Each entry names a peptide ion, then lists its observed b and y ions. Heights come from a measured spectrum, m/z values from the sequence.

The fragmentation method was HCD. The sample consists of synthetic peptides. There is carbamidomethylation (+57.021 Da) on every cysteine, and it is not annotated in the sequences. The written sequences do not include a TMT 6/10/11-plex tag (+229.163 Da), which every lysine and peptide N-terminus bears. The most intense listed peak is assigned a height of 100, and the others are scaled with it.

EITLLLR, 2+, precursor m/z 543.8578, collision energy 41
175.119;100.0 y_1 | 288.203;8.0 y_2 | 359.213;35.0 b_1 |
401.287;5.0 y_3 | 472.297;24.0 b_2 | 514.371;6.0 y_4 |
573.345;76.0 b_3 | 615.419;11.0 y_5 | 686.429;78.0 b_4 |
728.503;21.0 y_6 | 799.513;31.0 b_5

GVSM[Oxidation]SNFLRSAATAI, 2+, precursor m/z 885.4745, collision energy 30
203.139;14.0 y_2 | 287.192;34.0 b_1 | 304.187;8.0 y_3 |
386.260;64.0 b_2 | 473.292;23.0 b_3 | 619.332;43.0 b_9++ |
620.328;10.0 b_4 | 662.848;14.0 b_10++ | 689.394;17.0 y_7 |
698.366;33.0 b_11++ | 733.885;38.0 b_12++ | 784.409;69.0 b_13++ |
802.478;9.0 y_8 | 819.927;100.0 b_14++ | 821.402;14.0 b_6 |
949.547;13.0 y_9 | 968.471;17.0 b_7 | 1063.589;19.0 y_10 |
1081.555;18.0 b_8 | 1150.621;16.0 y_11 | 1384.689;11.0 y_13

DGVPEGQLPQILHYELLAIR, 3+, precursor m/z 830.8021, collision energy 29
175.119;20.0 y_1 | 472.324;6.7 y_4 | 501.287;73.3 b_3 |
507.790;26.7 y_8++ | 585.408;13.3 y_5 | 714.451;13.3 y_6 |
727.382;20.0 b_5 | 733.430;80.0 y_12++ | 784.404;13.3 b_6 |
789.972;6.7 y_13++ | 807.446;13.3 b_13++ | 877.514;46.7 y_7 |
912.462;86.7 b_7 | 953.499;13.3 b_15++ | 995.560;13.3 y_17++ |
1014.573;66.7 y_8 | 1025.547;100.0 b_8 | 1066.583;6.7 b_17++ |
1127.657;46.7 y_9 | 1240.741;20.0 y_10 | 1250.658;13.3 b_10 |
1363.742;6.7 b_11 | 1368.800;13.3 y_11 | 1465.853;66.7 y_12 |
1476.826;13.3 b_12

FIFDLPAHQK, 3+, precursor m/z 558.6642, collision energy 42
321.200;57.0 y_3++ | 356.719;8.0 y_4++ | 376.276;65.0 y_1 |
377.239;45.0 b_1 | 405.245;15.0 y_5++ | 461.787;3.0 y_6++ |
490.323;38.0 b_2 | 504.334;75.0 y_2 | 637.391;11.0 b_3 |
641.393;18.0 y_3 | 712.430;10.0 y_4 | 752.418;100.0 b_4 |
809.483;8.0 y_5 | 865.502;19.0 b_5 | 962.555;4.0 b_6 |
1033.592;4.0 b_7

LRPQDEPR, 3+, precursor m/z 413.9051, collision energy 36
175.119;75.0 y_1 | 250.181;7.0 b_2++ | 272.172;100.0 y_2 |
343.254;9.0 b_1 | 362.737;3.0 b_4++ | 371.180;3.0 y_6++ |
401.214;14.0 y_3 | 420.250;78.0 b_5++ | 449.230;3.0 y_7++ |
484.772;28.0 b_6++ | 516.241;10.0 y_4 | 596.408;5.0 b_3 |
644.300;5.0 y_5 | 741.353;13.0 y_6

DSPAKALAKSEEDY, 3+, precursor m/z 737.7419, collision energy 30
182.081;4.5 y_1 | 345.197;100.0 b_1 | 432.229;40.9 b_2 |
479.292;45.4 b_5++ | 514.811;50.0 b_6++ | 571.353;54.6 b_7++ |
600.319;9.1 b_4 | 606.871;31.8 b_8++ | 785.500;4.5 b_9++ |
806.453;13.6 y_10++ | 841.972;4.5 y_11++ | 890.498;31.8 y_12++ |
934.014;54.6 y_13++ | 999.483;13.6 y_6 | 1070.520;18.2 y_7 |
1183.604;9.1 y_8 | 1254.641;9.1 y_9

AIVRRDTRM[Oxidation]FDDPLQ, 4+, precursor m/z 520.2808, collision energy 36
147.076;100.0 y_1 | 260.160;5.1 y_2 | 301.207;2.0 b_1 |
314.201;4.0 b_6+++ | 335.234;4.0 b_4++ | 357.213;5.1 y_3 |
399.917;2.0 b_8+++ | 413.285;14.1 b_5++ | 414.291;5.1 b_2 |
470.798;10.1 b_6++ | 497.952;4.0 b_10+++ | 513.360;1.0 b_3 |
521.322;11.1 b_7++ | 536.294;43.4 b_11+++ | 574.637;64.6 b_12+++ |
606.988;14.1 b_13+++ | 644.682;7.1 b_14+++ | 669.461;2.0 b_4 |
803.938;1.0 b_11++